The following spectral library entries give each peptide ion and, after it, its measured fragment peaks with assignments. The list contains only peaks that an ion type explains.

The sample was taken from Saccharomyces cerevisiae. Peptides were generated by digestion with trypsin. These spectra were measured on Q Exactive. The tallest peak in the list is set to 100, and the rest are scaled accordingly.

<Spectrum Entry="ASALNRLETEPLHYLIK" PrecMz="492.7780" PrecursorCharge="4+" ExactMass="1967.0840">
<mz>136.075 147.113 159.076 212.102 260.197 337.205 348.202 373.279 414.214 442.273 511.268 513.278 527.297 536.344 624.347 673.402 709.405 737.434 786.484 883.539 1224.657</mz>
<RelativeIntensity>56.2 53.0 69.4 23.1 32.3 10.3 10.4 12.2 12.8 55.8 22.4 12.9 13.5 36.8 50.8 79.7 8.4 29.8 30.9 100.0 9.2</RelativeIntensity>
<ann>"imm(Y)" "y(1)" "b(2)" "b(3)-H2O" "y(2)" "y(5)^2" "int. PLH" "y(3)" "int. LHY" "y(7)^2" "int. PLHY" "int. NRLE" "int. LHYL" "y(4)" "int. PLHYL" "y(5)" "b(7)-NH3" "int. PLHYLI" "y(6)" "y(7)" "y(10)-H2O"</ann>
</Spectrum>
Chance of being right: 0.99

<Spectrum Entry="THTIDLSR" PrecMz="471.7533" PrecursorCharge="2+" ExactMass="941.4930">
<mz>74.060 86.097 110.071 158.092 175.118 211.118 221.103 239.113 340.160 375.233 412.223 421.229 490.260 603.343 686.382 704.392</mz>
<RelativeIntensity>6.0 100.0 32.8 4.4 24.8 4.8 5.1 63.9 4.6 21.2 16.3 9.2 6.4 19.3 13.7 52.7</RelativeIntensity>
<ann>"a(1)" "imm(L/I)" "imm(H)" "y(1)-NH3" "y(1)" "a(2)" "b(2)-H2O" "b(2)" "b(3)" "y(3)" "y(7)-H2O^2" "y(7)^2" "y(4)" "y(5)" "y(6)-H2O" "y(6)"</ann>
</Spectrum>
Chance of being right: 0.99

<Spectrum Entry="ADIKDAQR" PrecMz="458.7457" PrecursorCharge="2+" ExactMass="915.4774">
<mz>84.081 86.097 175.119 187.071 242.186 309.173 365.715 374.216 423.228 489.241 617.338</mz>
<RelativeIntensity>39.2 99.4 11.9 8.8 8.6 16.3 35.9 44.9 9.8 100.0 52.4</RelativeIntensity>
<ann>"imm(K-NH3)" "imm(L/I)" "y(1)" "b(2)" "int. IK" "y(5)^2" "y(6)^2" "y(3)" "y(7)^2" "y(4)" "y(5)"</ann>
</Spectrum>
Chance of being right: 0.99